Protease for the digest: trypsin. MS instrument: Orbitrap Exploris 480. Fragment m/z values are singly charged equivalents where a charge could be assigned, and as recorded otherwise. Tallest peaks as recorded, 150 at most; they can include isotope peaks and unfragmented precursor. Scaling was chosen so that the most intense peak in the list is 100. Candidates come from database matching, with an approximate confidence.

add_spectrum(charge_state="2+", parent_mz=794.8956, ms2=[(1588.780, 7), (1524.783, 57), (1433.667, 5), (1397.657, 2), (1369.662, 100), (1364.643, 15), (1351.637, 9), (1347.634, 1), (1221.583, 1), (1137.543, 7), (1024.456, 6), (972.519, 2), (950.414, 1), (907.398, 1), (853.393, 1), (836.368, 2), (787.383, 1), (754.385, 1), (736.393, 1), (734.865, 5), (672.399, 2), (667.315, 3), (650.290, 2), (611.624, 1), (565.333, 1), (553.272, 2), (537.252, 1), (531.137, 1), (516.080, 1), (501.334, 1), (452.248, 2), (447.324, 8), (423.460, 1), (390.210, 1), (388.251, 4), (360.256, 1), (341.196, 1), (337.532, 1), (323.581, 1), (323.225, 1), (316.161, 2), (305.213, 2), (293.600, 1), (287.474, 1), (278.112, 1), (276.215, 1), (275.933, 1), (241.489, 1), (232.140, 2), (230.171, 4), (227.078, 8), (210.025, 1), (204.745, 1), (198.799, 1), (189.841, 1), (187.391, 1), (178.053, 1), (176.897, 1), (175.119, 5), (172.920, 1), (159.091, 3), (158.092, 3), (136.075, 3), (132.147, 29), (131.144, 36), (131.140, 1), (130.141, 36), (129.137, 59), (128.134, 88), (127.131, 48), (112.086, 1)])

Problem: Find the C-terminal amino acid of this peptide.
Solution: R, that is, arginine.

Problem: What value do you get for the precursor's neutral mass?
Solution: The m/z less the proton mass (1.00728), all multiplied by 2, is 1587.777 Da.

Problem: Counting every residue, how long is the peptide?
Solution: The peptide has 11 residues.

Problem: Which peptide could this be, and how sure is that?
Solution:
  [TMTpro]-M[Oxidation]IGNWNYGTGR	high

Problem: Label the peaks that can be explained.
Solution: reporter 128.134, reporter 129.137, reporter 127.131, reporter 130.141, reporter 131.144, reporter 132.147, y10 1137.543, p 1588.780, y9 1024.456, y1 175.119, imm Y 136.075, y6 667.315, y1-NH3 158.092, imm W 159.091, intact tag 305.213, b1 452.248, y2 232.140, b4-CH4SO 672.399, y3-NH3 316.161, y6-NH3 650.290, b10-NH3 1397.657, y5 553.272, b6-CH4SO 972.519, y7-NH3 836.368, y7 853.393, y8-NH3 950.414, imm R-NH3 112.086, reporter 131.140, y4 390.210, b4 736.393, b2-CH4SO 501.334, b2 565.333

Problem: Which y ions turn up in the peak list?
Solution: y1, y2, y4, y5, y6, y7, y9 and y10.

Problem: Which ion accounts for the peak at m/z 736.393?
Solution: The peak at m/z 736.393 is the ion b4, which here means the first 4 residues (MIGN), charge 1+.

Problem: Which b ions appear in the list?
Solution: b1, b2 and b4.